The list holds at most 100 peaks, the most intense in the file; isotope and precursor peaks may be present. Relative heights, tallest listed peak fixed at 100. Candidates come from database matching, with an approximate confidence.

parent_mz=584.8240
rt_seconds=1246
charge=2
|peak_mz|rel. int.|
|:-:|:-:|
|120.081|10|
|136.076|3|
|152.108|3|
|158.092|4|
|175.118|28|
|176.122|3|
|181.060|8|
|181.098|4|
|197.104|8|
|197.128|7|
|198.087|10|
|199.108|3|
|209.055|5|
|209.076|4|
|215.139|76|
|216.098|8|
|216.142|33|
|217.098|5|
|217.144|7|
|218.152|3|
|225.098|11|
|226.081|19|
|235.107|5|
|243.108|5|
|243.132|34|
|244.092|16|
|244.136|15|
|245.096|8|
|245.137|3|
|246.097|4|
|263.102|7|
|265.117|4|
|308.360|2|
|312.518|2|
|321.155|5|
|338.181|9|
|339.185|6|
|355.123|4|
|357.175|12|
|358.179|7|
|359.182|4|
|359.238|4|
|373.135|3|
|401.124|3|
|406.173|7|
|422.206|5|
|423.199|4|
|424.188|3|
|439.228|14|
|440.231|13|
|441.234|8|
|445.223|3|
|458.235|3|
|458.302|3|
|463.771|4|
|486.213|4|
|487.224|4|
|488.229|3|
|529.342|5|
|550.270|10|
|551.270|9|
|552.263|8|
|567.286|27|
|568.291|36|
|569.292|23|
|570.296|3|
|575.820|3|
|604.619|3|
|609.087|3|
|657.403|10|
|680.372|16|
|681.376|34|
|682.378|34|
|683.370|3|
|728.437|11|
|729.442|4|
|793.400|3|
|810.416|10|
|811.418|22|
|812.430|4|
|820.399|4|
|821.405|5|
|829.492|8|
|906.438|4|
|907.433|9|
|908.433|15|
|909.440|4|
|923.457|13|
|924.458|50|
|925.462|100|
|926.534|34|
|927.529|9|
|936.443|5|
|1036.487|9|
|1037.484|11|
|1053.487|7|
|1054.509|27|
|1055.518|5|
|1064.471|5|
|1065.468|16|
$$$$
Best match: QNPTAQAVAIR
Match probability: 99%
Monoisotopic mass: 1167.6360 Da | Bond coverage: 8 of 10 | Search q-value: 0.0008 | Residues whose order the peaks leave open: Q1-N2, A9-I10
Identified fragments: y9 at 926.53 | y1 at 175.12 | b2-NH3 at 226.08 | y7 at 728.44 | b2-H2O at 225.10 | b8 at 810.42 | y6 at 657.40 | y9 M+1 at 927.53 | y8 at 829.49 | y5 at 529.34 | b2 at 243.11 | y1-NH3 at 158.09 | y9^2 at 463.77 | b4-H2O at 423.20 | y7 M+1 at 729.44 | y3 at 359.24 | precursor-H2O^2 at 575.82 | y1 M+1 at 176.12 | y4 at 458.30 | b4-NH3 at 424.19

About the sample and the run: The protein sample was treated with trypsin for digestion. Fragmentation by HCD; spectra measured on Q Exactive.